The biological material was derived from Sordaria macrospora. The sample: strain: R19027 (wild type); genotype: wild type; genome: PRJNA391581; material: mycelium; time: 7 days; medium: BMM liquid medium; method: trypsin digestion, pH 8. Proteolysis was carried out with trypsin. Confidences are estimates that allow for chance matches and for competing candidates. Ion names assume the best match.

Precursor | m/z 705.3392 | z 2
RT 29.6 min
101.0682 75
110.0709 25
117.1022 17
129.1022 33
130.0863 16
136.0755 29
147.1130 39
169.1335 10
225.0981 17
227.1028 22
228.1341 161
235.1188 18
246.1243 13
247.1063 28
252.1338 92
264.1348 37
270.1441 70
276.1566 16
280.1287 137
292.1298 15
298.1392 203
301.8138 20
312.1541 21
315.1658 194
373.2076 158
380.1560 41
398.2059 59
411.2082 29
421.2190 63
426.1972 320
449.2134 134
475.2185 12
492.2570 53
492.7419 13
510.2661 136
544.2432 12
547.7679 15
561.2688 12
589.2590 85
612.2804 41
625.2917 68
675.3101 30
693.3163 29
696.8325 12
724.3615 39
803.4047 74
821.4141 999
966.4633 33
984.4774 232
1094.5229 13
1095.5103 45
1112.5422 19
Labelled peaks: imm H at 110.0709 | y_1-H2O at 129.1022 | y_1-NH3 at 130.0863 | imm Y at 136.0755 | y_1 at 147.1130 | internal PE at 227.1028 | internal VQ at 228.1341 | internal HP at 235.1188 | internal QY-CO at 264.1348 | a_3 at 270.1441 | y_2 at 276.1566 | b_3-H2O at 280.1287 | internal QY at 292.1298 | b_3 at 298.1392 | internal PVD at 312.1541 | internal SVQ at 315.1658 | y_3 at 373.2076 | a_4 at 398.2059 | y_7²⁺ at 411.2082 | b_4 at 426.1972 | internal PVDH at 449.2134 | internal YPVD at 475.2185 | y_4-H2O at 492.2570 | y_8²⁺ at 492.7419 | y_4 at 510.2661 | y_9-H2O²⁺ at 547.7679 | a_5 at 561.2688 | b_5 at 589.2590 | y_5 at 625.2917 | internal PVDHPE at 675.3101 | y_6 at 724.3615 | y_7-H2O at 803.4047 | y_7 at 821.4141 | y_8-H2O at 966.4633 | y_8 at 984.4774 | y_9-H2O at 1094.5229 | y_9-NH3 at 1095.5103 | y_9 at 1112.5422
Interpretation: [Glu->pyro-Glu]-ESVQYPVDHPEK, 75%